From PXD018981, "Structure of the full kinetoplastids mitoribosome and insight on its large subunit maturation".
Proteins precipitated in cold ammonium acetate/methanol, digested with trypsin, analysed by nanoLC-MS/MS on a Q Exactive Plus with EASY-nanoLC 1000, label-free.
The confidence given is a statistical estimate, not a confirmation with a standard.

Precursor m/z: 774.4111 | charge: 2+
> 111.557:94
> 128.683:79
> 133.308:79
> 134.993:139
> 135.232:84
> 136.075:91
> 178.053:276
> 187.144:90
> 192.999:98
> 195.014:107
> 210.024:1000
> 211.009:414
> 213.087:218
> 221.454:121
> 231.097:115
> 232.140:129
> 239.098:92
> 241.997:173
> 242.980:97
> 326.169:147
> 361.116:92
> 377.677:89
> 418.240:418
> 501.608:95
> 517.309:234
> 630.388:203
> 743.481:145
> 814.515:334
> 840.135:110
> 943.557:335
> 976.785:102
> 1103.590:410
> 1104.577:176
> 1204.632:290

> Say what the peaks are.
* 213.087 = b2-H2O
* 231.097 = b2
* 232.140 = y2
* 326.169 = b3-H2O
* 361.116 = internal C[Carbamidomethyl]EA
* 418.240 = y4
* 517.309 = y5
* 630.388 = y6
* 743.481 = y7
* 814.515 = y8
* 943.557 = y9
* 1103.590 = y10
* 1104.577 = y10 M+1
* 1204.632 = y11

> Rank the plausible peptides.
1. ETLTC[Carbamidomethyl]EALLVSVGR | secure

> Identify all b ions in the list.
b2.